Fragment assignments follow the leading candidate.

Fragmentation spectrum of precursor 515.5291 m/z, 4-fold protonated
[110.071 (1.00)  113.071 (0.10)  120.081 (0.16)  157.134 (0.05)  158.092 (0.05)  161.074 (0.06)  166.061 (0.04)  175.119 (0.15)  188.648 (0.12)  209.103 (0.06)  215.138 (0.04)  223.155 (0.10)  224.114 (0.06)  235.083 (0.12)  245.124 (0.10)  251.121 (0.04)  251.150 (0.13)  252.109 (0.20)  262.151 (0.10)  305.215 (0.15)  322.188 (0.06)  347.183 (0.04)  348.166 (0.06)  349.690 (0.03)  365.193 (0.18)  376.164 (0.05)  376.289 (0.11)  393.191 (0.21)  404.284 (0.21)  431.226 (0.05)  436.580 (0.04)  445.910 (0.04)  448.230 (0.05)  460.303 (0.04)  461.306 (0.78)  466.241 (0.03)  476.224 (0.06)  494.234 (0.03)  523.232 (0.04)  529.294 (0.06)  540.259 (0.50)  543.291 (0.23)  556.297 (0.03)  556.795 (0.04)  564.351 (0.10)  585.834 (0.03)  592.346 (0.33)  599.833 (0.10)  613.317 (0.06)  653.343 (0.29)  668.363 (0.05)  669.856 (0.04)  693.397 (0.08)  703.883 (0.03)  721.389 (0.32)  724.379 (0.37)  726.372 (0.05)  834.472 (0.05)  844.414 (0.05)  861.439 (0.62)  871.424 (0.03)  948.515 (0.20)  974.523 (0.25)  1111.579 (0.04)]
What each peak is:
immonium H	110.07
immonium F	120.08
y1-17	158.09
y1	175.12
HA internal	209.10
HL-28 internal	223.16
NH-28 internal	224.11
y2-17	245.12
HL internal	251.15
NH internal	252.11
y2	262.15
tag ion	305.22
LHA internal	322.19
INH internal	365.19
y3-17	376.16
a1	376.29
y3	393.19
b1	404.28
y7^2	431.23
b9^3	445.91
b2	461.31
EINH internal	494.23
y4-17	523.23
y4	540.26
b7^2	543.29
y9^2	556.30
y9^2 13C	556.80
a3	564.35
b3	592.35
b8^2	599.83
y10^2	613.32
y5	653.34
b9^2	668.36
y11^2	669.86
a4	693.40
b10^2	703.88
b4	721.39
y6	724.38
b5	834.47
y7-17	844.41
y7	861.44
b6	948.52
y8	974.52
y9	1111.58
Interpretation: (tmtpro)-VGMEINHLHALFMSR (confident)
PTMs: a TMTpro tag on the N-terminus
Chemical formula: C85[13C]7H148N24[15N]2O23S2
Theoretical neutral mass: 2058.0828 Da
Precursor error: +2.2 ppm
Share of listed intensity explained: 87%
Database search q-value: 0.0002
Source protein: SEC23-interacting protein (SEC23IP, Q9Y6Y8)
Protein's organism: Homo sapiens
Measured neutral mass: 2058.087 Da
Stretches of unproven order: none

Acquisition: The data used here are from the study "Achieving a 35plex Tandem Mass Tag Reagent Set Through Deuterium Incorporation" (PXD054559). Sample origin: Homo sapiens. Sample details: material: cells. enzyme=trypsin. Precursor fragmentation: HCD.